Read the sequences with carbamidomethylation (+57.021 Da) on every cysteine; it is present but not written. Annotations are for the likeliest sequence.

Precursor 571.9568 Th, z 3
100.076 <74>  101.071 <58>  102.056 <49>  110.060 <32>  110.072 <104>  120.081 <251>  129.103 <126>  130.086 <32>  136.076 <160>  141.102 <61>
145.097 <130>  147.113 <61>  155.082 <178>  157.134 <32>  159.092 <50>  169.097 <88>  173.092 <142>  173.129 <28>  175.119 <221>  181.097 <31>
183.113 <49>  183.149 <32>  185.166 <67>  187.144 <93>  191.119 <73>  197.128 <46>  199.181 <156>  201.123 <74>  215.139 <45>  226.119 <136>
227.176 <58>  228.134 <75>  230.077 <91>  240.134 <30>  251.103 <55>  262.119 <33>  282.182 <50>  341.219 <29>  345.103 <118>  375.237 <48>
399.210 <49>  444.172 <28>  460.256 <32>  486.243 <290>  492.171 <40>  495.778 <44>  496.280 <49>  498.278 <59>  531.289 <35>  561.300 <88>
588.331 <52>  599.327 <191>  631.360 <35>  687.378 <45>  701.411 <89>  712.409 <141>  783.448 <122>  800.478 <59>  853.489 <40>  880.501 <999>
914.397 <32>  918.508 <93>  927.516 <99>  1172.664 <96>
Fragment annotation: 110.072 -> H immonium, 120.081 -> F immonium, 141.102 -> internal-PA-CO, 145.097 -> a(2), 155.082 -> b(2)-H2O, 169.097 -> internal-PA, 173.092 -> b(2), 173.129 -> internal-IS-CO, 175.119 -> y(1), 183.113 -> internal-IS-H2O, 197.128 -> internal-VP, 199.181 -> internal-LI-CO, 201.123 -> internal-IS, 226.119 -> b(3)-H2O, 227.176 -> internal-LI, 230.077 -> internal-ND, 262.119 -> internal-FN, 282.182 -> internal-PAL, 345.103 -> internal-NDD, 399.210 -> y(3), 444.172 -> internal-NDDV, 486.243 -> y(4), 492.171 -> internal-FNDD, 599.327 -> y(5), 712.409 -> y(6), 783.448 -> y(7), 880.501 -> y(8), 914.397 -> b(9)-NH3
Sequence: ATAFNDDVPALISSHR [confident, 99%]
Calculated mass: 1712.8482 Da | Precursor mass error: +0.2 ppm | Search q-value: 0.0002 | Source protein: Uncharacterized protein (Tb11.02.0980, Q386G2) | Organism: Trypanosoma brucei | Precursor neutral mass: 1712.849 Da

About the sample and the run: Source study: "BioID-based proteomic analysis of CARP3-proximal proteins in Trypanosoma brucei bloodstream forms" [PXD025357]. The sample under study is from Trypanosoma brucei. The sample: material: cells; time: bloodstream form. The peptides come from proteins digested with trypsin. Measurements were performed with Q Exactive as the instrument. Note that fragments of known charge are reported as if singly charged.